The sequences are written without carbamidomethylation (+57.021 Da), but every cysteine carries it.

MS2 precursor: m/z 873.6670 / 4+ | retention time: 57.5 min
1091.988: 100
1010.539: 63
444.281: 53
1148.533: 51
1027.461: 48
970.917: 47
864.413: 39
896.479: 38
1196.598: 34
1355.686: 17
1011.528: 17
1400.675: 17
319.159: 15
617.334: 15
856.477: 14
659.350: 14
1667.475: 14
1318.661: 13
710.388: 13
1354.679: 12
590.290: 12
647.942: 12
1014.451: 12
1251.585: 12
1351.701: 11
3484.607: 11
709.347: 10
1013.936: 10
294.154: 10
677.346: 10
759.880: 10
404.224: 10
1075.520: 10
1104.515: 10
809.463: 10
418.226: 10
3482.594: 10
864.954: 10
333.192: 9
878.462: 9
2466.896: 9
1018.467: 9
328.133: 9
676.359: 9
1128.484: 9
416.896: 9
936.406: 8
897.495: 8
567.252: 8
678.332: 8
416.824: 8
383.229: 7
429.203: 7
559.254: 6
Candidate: VGHHSTSDDSTAYRPAEEIEIWNSVEHPISK (probable, 90%)
Mods: none
Theoretical neutral mass: 3490.6389 Da
Explained intensity: 52%
Bonds covered: 10 of 30
Stretches of unproven order: V1-H3, H4-E18, E26-H27, P28-K31
Annotation: 294.154 is b3; 444.281 is y4; 590.290 is y10-NH3 2+; 710.388 is y6; 809.463 is y7; 878.462 is y8-H2O; 896.479 is y8; 970.917 is b18 2+; 1010.539 is y9; 1018.467 is b19-H2O 2+; 1027.461 is b19 2+; 1091.988 is b20 2+; 1148.533 is b21 2+; 1196.598 is y10

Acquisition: Organism of origin: Drosophila melanogaster. The sample: material: flight muscle. The digesting enzyme was trypsin. Instrument used: Q Exactive HF. Fragmentation used: HCD.